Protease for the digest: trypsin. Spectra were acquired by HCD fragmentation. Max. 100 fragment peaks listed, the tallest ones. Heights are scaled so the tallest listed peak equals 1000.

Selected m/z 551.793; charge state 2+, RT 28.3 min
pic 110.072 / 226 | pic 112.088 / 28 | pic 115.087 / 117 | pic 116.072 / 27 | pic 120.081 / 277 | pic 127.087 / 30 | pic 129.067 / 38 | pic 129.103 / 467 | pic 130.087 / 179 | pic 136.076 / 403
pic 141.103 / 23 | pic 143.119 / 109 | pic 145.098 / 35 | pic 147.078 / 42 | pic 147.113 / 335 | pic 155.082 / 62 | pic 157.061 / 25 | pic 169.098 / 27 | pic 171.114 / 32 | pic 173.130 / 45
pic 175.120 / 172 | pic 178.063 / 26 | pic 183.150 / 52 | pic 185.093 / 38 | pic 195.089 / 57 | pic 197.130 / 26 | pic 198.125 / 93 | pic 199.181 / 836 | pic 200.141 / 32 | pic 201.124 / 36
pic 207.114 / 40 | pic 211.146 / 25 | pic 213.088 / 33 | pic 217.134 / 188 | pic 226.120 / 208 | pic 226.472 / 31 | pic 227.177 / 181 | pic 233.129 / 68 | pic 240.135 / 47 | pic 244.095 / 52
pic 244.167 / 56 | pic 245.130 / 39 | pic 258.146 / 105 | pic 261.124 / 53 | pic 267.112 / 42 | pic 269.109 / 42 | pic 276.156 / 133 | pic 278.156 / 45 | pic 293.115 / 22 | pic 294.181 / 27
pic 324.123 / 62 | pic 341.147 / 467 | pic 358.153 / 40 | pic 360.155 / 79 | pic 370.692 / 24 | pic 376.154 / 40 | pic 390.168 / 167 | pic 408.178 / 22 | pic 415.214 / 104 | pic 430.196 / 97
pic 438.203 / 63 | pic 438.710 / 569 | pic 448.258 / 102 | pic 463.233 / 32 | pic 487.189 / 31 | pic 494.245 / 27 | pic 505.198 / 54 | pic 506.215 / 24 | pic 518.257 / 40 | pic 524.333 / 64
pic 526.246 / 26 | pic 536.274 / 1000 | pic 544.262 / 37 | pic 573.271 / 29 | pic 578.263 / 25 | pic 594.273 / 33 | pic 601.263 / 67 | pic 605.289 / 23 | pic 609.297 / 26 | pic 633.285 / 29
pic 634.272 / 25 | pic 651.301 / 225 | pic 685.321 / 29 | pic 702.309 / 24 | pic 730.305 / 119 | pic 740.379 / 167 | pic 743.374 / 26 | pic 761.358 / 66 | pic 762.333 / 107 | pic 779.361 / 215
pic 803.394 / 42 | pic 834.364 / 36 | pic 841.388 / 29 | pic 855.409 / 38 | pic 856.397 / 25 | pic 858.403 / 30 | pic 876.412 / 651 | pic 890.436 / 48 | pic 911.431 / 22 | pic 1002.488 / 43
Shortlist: {"ILPQDPYEK": 0.50, "LLPQDPYEK": 0.50}
I/L variants: identical fragment masses.
Marked peaks (best match): 147.113 = y1+, 276.156 = y2+, 536.274 = y4+, 651.301 = y5+, 779.361 = y6+, 876.412 = y7+, 438.710 = y7++, 227.177 = b2+, 129.103 = y1-H2O+, 130.087 = y1-NH3+, 258.146 = y2-H2O+, 633.285 = y5-H2O+, 634.272 = y5-NH3+, 762.333 = y6-NH3+, 858.403 = y7-H2O+, 430.196 = y7-NH3++, 199.181 = a2+, 183.150 = internal LP-CO, 185.093 = internal DP-CO, 198.125 = internal PQ-CO, 211.146 = internal LP, 213.088 = internal DP, 226.120 = internal PQ, 233.129 = internal PY-CO, 244.095 = internal QD, 261.124 = internal PY, 293.115 = internal YE, 341.147 = internal PQD, 376.154 = internal DPY, 390.168 = internal PYE, 438.203 = internal PQDP, 505.198 = internal DPYE, 601.263 = internal PQDPY, 730.305 = internal PQDPYE, 136.076 = immonium Y